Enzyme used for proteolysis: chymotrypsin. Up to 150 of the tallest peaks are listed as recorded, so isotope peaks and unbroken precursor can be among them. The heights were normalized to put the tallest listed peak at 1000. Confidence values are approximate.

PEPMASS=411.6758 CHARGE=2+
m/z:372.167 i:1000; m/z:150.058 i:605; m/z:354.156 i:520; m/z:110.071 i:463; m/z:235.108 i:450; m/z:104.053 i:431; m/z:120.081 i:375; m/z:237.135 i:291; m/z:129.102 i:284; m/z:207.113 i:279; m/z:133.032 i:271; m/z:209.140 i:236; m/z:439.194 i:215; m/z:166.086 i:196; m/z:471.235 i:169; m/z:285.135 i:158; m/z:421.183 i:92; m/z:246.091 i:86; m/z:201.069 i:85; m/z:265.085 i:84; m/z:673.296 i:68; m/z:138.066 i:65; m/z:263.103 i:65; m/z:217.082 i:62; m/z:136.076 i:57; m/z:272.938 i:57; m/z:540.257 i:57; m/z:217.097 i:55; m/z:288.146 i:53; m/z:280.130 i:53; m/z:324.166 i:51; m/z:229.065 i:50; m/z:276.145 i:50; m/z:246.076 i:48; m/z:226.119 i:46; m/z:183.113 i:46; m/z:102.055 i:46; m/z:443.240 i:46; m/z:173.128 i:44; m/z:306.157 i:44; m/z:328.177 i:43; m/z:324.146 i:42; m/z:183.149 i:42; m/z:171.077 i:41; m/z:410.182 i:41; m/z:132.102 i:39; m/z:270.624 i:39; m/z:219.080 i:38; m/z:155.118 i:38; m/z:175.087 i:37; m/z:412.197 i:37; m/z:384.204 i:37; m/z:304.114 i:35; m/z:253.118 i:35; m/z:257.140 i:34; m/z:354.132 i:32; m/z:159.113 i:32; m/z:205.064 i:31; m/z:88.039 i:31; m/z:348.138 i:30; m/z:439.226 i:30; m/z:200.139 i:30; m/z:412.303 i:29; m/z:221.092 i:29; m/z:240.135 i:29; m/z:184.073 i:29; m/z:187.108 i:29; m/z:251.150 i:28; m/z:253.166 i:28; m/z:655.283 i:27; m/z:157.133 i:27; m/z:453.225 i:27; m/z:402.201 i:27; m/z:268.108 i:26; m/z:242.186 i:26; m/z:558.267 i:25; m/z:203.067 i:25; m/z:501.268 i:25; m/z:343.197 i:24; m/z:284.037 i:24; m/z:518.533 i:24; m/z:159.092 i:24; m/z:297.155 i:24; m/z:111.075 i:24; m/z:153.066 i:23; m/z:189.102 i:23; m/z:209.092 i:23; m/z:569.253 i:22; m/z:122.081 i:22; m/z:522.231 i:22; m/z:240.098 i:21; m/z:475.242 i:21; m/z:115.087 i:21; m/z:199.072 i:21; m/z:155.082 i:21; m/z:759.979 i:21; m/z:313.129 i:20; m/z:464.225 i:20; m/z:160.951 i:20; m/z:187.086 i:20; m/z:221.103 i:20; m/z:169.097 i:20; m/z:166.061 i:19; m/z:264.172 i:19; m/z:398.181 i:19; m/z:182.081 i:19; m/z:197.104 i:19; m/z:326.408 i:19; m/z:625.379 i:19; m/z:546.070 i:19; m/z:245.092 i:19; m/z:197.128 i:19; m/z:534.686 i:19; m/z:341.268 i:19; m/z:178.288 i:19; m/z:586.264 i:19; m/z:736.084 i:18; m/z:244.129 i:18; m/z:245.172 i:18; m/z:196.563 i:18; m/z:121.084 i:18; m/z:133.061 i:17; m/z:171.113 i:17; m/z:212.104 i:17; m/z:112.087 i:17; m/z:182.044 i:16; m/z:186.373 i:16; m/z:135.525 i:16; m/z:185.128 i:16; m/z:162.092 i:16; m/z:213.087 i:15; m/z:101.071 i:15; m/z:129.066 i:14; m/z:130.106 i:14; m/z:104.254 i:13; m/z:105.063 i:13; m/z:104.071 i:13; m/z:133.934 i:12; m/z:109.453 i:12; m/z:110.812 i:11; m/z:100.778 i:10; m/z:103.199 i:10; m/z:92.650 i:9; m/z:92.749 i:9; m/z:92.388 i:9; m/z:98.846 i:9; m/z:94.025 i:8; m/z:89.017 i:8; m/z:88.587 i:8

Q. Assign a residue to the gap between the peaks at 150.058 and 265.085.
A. The peaks are 115.027 apart, matching aspartate (D) with residue mass 115.027.

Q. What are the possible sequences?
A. SFHVSDM (98%)

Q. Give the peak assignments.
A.
| m/z | ion |
|---|---|
| 372.167 | b3 |
| 150.058 | y1 |
| 354.156 | b3-H2O |
| 110.071 | H immonium |
| 235.108 | b2 |
| 104.053 | M immonium |
| 120.081 | F immonium |
| 237.135 | int(HV) |
| 207.113 | a2 |
| 209.140 | int(HV-CO) |
| 439.194 | int(HVSD) |
| 471.235 | b4 |
| 285.135 | int(FH) |
| 265.085 | y2 |
| 673.296 | b6 |
| 540.257 | b5-H2O |
| 217.097 | b2-H2O |
| 324.166 | int(HVS) |
| 443.240 | a4 |
| 306.157 | int(HVS-H2O) |
| 384.204 | int(FHV) |
| 257.140 | int(FH-CO) |
| 159.113 | int(VS-CO) |
| 88.039 | D immonium |
| 187.108 | int(VS) |
| 655.283 | b6-H2O |
| 453.225 | b4-H2O |
| 558.267 | b5 |
| 203.067 | int(SD) |
| 111.075 | H immonium isotope |
| 169.097 | int(VS-H2O) |
| 121.084 | F immonium isotope |